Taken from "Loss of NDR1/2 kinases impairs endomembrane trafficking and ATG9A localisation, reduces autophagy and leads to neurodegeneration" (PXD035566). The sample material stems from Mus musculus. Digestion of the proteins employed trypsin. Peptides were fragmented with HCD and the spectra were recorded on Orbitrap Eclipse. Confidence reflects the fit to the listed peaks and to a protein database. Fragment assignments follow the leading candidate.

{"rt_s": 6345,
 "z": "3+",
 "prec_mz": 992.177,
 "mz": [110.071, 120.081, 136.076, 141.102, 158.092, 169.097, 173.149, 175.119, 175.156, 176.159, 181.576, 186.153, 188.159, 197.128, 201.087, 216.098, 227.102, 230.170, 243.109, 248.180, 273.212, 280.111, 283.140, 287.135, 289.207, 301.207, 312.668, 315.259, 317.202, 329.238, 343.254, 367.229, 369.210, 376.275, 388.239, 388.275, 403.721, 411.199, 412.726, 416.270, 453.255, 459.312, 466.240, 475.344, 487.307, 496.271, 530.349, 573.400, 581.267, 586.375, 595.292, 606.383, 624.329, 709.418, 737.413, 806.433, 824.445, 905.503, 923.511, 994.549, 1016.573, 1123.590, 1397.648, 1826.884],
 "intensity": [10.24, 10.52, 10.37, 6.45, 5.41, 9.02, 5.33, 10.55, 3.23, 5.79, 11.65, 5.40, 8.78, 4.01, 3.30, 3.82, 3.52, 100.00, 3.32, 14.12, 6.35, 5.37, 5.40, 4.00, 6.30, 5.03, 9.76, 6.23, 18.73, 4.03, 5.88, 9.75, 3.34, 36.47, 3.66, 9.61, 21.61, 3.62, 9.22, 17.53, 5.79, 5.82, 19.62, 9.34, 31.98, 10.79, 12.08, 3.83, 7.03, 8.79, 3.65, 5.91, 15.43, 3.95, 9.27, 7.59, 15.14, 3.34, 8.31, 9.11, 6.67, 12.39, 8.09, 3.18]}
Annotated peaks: 376.275 is y1 +K[+229.1629]; 475.344 is y2 +V; 606.383 is y3 +M; 1016.573 is y7; 367.229 is b1 +[+229.1629]-H; 496.271 is b2 +E; 624.329 is b3 +Q; 312.668 is b3++; 737.413 is b4 +L; 369.210 is b4++; 824.445 is b5 +S; 412.726 is b5++; 923.511 is b6 +V; 994.549 is b7 +A; 1123.590 is b8 +E; 806.433 is b5-H2O; 403.721 is b5-H2O++; 905.503 is b6-H2O; 453.255 is b6-H2O++; 709.418 is a4; 283.140 is internal PAN; 287.135 is internal TNA; 411.199 is internal PANQ; 110.071 is H immonium; 120.081 is F immonium; 230.170 is intact tag
Candidates, best first: {"[+229.1629]-HEQLSVAEITNAC[+57.0215]FEPANQMVK[+229.1629]": 0.99}
Elemental formula: C123[13C]8H210N32[15N]2O40S2 | Calculated monoisotopic mass: 2973.5094 Da | Cleavages seen: 12 of 21 | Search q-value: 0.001 | Observed mass: 2973.509 Da | Peptide ends: one end was not made by the enzyme